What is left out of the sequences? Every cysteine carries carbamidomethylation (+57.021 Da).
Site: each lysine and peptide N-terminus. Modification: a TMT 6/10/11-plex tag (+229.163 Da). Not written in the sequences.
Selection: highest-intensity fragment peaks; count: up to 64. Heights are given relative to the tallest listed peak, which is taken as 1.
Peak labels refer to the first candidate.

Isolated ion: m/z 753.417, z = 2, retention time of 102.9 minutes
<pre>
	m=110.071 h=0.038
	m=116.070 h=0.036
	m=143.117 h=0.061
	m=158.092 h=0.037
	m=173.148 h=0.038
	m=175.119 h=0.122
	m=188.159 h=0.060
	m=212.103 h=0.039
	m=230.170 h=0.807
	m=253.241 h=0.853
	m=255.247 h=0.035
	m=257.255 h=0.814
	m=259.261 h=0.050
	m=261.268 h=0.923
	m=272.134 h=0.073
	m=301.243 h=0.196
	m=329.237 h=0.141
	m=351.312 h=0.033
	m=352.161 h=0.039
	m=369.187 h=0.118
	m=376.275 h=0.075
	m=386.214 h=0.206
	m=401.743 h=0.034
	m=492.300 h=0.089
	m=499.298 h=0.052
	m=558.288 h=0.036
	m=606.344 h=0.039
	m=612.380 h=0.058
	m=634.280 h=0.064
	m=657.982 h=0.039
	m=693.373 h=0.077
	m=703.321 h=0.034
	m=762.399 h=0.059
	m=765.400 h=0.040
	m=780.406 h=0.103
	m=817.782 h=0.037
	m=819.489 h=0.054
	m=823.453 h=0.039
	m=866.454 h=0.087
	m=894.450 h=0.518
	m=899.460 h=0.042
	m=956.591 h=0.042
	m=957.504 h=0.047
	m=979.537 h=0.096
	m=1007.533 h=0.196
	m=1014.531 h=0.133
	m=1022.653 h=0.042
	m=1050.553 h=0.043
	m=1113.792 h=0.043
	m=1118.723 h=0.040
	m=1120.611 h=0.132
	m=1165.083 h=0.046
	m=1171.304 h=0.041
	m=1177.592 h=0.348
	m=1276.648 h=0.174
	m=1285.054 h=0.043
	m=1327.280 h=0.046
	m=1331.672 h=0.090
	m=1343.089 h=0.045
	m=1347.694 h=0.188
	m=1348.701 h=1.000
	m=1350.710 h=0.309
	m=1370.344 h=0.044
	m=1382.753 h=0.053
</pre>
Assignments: 175.119 (y(1)), 386.214 (y(3)), 499.298 (y(4)), 612.380 (y(5)), 957.504 (y(9)), 1014.531 (y(10)), 1177.592 (y(11)), 329.237 (b(1)), 492.300 (b(2)), 606.344 (b(4)), 693.373 (b(5)), 780.406 (b(6)), 894.450 (b(7)), 1007.533 (b(8)), 1120.611 (b(9)), 158.092 (y(1)-NH3), 272.134 (y(2)-NH3), 369.187 (y(3)-NH3), 762.399 (b(6)-H2O), 301.243 (a(1)), 866.454 (a(7)), 979.537 (a(8)), 230.170 (intact tag)
Match: VYGGSSNLIPNR [0.99]
Modified residues: only the fixed ones
Calculated mass: 1504.8201 Da
Organism: Mytilus galloprovincialis
Precursor neutral mass: 1504.819 Da

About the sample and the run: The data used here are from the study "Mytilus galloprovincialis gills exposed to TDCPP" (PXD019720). The material is from Mytilus galloprovincialis. Experimental condition: run type: fraction series; material: gills; mixed conditions: control, solvent control (acetone) and TDCPP 10 µg/L at 7 and 28 days; extract: high pH reversed-phase peptide fraction; fraction: fraction 5. Proteins were subjected to digestion with trypsin. Acquired on LTQ Orbitrap Elite.